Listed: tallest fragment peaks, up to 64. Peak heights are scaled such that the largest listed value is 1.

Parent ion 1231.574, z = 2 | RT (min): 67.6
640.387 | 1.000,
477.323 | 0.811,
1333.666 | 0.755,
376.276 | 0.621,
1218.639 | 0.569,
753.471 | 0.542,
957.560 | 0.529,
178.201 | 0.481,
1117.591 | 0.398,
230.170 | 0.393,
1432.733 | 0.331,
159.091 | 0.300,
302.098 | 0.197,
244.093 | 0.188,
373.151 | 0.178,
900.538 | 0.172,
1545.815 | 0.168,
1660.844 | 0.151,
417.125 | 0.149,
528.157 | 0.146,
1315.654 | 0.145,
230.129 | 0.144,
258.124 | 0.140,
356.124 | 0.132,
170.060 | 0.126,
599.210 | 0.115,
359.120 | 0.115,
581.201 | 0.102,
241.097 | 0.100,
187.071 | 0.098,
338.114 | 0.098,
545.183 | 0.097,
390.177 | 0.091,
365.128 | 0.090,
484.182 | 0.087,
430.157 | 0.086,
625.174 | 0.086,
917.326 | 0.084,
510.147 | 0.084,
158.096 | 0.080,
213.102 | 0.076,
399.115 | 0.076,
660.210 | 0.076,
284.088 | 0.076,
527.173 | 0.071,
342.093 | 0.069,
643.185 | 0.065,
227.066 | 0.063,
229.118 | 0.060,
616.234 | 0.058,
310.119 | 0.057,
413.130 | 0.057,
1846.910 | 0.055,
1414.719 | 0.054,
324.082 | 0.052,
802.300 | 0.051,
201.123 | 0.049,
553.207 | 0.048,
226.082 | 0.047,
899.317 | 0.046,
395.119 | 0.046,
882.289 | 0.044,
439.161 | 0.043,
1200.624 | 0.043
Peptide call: WADQDGEDLVDTC(cam)GFLYTK(tmt), probability 99%
Modifications: carbamidomethylation on C13 and a TMT 6/10/11-plex tag on K19 | Intensity explained: 78% | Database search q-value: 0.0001 | Protein: CD302 antigen (Cd302, Q9DCG2) | Position in protein: 113-131 | Taxon: Mus musculus
Assignments: 376.276 = y1, 477.323 = y2, 640.387 = y3, 753.471 = y4, 900.538 = y5, 957.560 = y6, 1117.591 = y7, 1218.639 = y8, 1333.666 = y9, 1432.733 = y10, 1545.815 = y11, 1660.844 = y12, 1846.910 = y14, 258.124 = b2, 373.151 = b3, 616.234 = b5, 802.300 = b7, 917.326 = b8, 1200.624 = y8-H2O, 1315.654 = y9-H2O, 1414.719 = y10-H2O, 484.182 = b4-NH3, 599.210 = b5-NH3, 899.317 = b8-H2O, 230.129 = a2, 187.071 = internal-AD, 201.123 = internal-DL-CO, 229.118 = internal-DL, 244.093 = internal-DQ, 284.088 = internal-DGE-H2O, 302.098 = internal-DGE, 359.120 = internal-DQD, 365.128 = internal-C(cam)GF, 417.125 = internal-DGED, 430.157 = internal-ADQD, 159.091 = imm(W), 230.170 = whole tag

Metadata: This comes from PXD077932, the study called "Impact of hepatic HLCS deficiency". Organism of origin: Mus musculus. Sample conditions: run type: fraction series; material: liver; genotype: Hlcs floxed; time: 24 h fasted; tmt mix: eGFP-injected control and iCre-injected Hlcs liver knockout; fraction: 18. Peptides were generated by digestion with trypsin. Mass spectrometer Orbitrap Fusion Lumos, fragmentation HCD.